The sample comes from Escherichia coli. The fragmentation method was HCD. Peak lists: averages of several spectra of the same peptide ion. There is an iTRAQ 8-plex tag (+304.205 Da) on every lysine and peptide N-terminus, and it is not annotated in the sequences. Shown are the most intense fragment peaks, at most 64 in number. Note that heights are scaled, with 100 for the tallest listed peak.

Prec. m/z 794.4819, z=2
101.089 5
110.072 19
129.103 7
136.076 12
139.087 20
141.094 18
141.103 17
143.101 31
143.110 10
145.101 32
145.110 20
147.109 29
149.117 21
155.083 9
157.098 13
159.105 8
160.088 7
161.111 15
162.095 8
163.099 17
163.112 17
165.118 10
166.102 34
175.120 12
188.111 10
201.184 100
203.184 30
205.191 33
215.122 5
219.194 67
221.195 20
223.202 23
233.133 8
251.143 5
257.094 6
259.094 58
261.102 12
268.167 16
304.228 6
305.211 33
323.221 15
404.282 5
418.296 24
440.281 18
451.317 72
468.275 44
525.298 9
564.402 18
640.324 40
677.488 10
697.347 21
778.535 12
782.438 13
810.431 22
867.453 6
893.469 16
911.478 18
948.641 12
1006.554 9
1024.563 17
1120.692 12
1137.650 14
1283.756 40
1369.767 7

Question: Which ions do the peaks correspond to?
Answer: 451.317 y1 +K | 564.402 y2 +I | 677.488 y3 +L | 778.535 y4 +T | 948.641 y6 +GI | 1120.692 y8 +GD | 468.275 b1 +Y | 525.298 b2 +G | 640.324 b3 +D | 697.347 b4 +G | 810.431 b5 +I | 911.478 b6 +T | 1024.563 b7 +L | 1137.650 b8 +I | 893.469 b6-H2O | 1006.554 b7-H2O | 440.281 a1 | 782.438 a5 | 136.076 immonium Y | 305.211 intact tag

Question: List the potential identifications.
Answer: YGDGITLIK
Certainty: near certain

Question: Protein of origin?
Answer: Transcriptional regulatory protein RcsB (rcsB, P0DMC7), residues 64 to 72.